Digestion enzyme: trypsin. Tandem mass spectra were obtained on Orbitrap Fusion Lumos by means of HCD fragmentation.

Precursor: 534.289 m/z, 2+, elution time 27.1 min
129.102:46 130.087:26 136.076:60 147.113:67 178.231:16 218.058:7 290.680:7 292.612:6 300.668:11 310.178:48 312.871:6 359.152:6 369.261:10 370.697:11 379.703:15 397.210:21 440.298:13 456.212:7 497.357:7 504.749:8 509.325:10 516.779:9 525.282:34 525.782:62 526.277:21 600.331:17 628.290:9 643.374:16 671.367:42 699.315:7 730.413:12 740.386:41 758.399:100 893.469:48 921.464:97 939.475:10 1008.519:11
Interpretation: RIVAC(cam)ASYK 0.99
Formula: C46H78N14O13S
Theoretical neutral mass: 1066.5593 Da
Matched intensity: 84%
Residues whose order the peaks leave open: R1-V3
Annotated peaks: 147.11 y1; 310.18 y2; 397.21 y3; 699.32 y6; 369.26 b3; 440.30 b4; 600.33 b5; 300.67 b5^2; 671.37 b6; 758.40 b7; 379.70 b7^2; 921.46 b8; 129.10 y1-H2O; 130.09 y1-NH3; 893.47 y8-H2O; 740.39 b7-H2O; 370.70 b7-H2O^2; 643.37 a6; 525.28 precursor-H2O^2; 525.78 precursor-NH3^2; 136.08 imm Y